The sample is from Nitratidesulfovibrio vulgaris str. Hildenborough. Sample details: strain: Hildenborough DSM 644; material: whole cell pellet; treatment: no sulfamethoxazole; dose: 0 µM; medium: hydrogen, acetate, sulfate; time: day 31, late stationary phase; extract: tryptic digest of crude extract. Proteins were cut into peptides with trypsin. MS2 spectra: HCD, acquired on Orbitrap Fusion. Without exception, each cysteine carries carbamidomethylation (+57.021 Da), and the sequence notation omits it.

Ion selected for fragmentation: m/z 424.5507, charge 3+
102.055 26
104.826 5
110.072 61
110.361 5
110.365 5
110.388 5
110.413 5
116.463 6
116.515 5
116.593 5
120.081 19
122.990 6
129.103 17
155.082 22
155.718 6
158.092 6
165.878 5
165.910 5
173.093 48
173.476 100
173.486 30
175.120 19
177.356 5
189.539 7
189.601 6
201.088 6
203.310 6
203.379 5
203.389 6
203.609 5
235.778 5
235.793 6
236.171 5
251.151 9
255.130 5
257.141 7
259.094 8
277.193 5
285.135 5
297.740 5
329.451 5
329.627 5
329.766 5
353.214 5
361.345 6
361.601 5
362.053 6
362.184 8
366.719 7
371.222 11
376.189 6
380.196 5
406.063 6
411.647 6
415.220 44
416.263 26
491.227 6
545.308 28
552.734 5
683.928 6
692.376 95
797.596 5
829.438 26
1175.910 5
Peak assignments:
y1	175.120
y3	416.263
y4	545.308
y5	692.376
y6	829.438
y6++	415.220
b2	201.088
y1-NH3	158.092
a2	173.093
internal-LH	251.151
internal-HF-CO	257.141
internal-EE	259.094
internal-HF	285.135
internal-ELH-H2O	362.184
internal-ELH	380.196
immonium E	102.055
immonium H	110.072
immonium F	120.081
First choice: AEELHFELQR
Chance of being right: 0.99
Calculated mass: 1270.6306 Da
Error: -0.3 ppm
Intensity explained: 52%
Backbone bonds with an ion: 6 of 9
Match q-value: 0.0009
Protein match: Pyruvate kinase (pyk, Q728T8)
Location: 333-342
Measured neutral mass: 1270.630 Da